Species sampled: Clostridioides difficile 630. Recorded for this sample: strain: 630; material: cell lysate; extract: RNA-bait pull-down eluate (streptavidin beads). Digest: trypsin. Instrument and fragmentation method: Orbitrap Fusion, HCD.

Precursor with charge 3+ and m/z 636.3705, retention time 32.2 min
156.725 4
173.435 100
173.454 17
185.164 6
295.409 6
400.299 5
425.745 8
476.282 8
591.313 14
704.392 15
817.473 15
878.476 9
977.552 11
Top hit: LVEHGKDVVILLDSITR - fairly high, 90%
Modifications: none
Theoretical neutral mass: 1906.0888 Da
Mass error: +0.5 ppm
Bond coverage: 6 of 16
Assignments:
185.16	a2
476.28	y4
591.31	y5
704.39	y6
817.47	y7
878.48	b8
977.55	b9